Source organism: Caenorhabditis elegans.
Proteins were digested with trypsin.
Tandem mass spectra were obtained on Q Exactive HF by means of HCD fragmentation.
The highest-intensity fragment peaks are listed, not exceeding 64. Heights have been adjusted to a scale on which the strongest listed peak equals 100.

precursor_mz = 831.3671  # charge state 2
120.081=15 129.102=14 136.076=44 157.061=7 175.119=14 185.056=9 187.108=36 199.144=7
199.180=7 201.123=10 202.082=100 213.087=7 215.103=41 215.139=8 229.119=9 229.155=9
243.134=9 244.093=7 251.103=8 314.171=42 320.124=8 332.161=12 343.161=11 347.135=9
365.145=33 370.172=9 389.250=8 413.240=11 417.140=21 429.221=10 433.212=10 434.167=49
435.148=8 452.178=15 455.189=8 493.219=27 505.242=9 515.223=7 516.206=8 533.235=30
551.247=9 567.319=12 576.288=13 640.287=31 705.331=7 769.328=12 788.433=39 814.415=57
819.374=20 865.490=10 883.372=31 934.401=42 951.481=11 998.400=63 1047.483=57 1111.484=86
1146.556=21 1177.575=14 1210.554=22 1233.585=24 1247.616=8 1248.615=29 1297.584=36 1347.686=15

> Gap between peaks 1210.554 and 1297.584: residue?
Gap of 87.030 observed, consistent with residue mass 87.032 for serine (S).

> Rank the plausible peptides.
SNYSVIDNEFGNM[+15.9949]R [almost certain]

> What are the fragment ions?
y1: 175.119
y4: 493.219
y5: 640.287
y6: 769.328
y7: 883.372
y8: 998.400
y9: 1111.484
y10: 1210.554
y11: 1297.584
b2: 202.082
b3: 365.145
b4: 452.178
b5: 551.247
y4-CH4SO: 429.221
y5-CH4SO: 576.288
y6-CH4SO: 705.331
y7-CH4SO: 819.374
y8-CH4SO: 934.401
y9-CH4SO: 1047.483
y10-CH4SO: 1146.556
y11-CH4SO: 1233.585
b2-NH3: 185.056
b3-H2O: 347.135
b4-H2O: 434.167
b4-NH3: 435.148
b5-H2O: 533.235
internal-SV: 187.108
internal-ID-CO: 201.123
internal-ID: 229.119
internal-NE: 244.093
internal-YS: 251.103
internal-IDN: 343.161
imm F: 120.081
imm Y: 136.076

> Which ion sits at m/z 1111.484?
mz=1111.484; ion=y9; description=the last 9 residues (IDNEFGNMR), charge 1+